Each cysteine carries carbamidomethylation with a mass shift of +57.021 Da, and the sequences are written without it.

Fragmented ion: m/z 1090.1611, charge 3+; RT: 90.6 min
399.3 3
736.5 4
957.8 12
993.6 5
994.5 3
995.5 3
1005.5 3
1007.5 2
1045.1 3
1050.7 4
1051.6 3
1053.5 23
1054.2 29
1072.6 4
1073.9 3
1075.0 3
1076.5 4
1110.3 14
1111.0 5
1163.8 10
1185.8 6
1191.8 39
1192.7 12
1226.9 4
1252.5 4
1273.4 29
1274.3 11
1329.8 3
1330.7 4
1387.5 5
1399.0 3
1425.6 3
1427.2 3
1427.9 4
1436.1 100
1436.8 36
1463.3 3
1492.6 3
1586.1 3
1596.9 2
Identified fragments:
* 399.3 = b_4
* 736.5 = y_6
* 993.6 = y_8
* 994.5 = y_8 isotope
* 1050.7 = b_9
* 1051.6 = b_9 isotope
* 1053.5 = y_17 2+
* 1110.3 = y_18 2+
* 1163.8 = b_10
* 1191.8 = y_19 2+
* 1273.4 = y_20 2+
* 1329.8 = y_21 2+
* 1387.5 = y_22 2+
* 1436.1 = y_23 2+
* 1492.6 = y_24 2+
Best candidate: VGELPDLYYIPNYISEEEEQEMMEAVR, carrying a sodium ion in place of a proton (+21.982 Da) at an undetermined site
Estimated probability: 40%
Observed mass: 3267.461 Da

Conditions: The sample was sourced from Trypanosoma brucei brucei TREU927. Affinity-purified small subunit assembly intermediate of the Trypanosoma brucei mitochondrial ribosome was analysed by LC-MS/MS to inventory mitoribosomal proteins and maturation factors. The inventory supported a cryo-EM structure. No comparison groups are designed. Sample conditions: strain: TREU927; material: affinity-purified mitoribosomal small subunit assembly intermediate. Protein cleavage by trypsin. Instrument | LTQ Orbitrap Elite. Fragment tolerance: 0.5 m/z.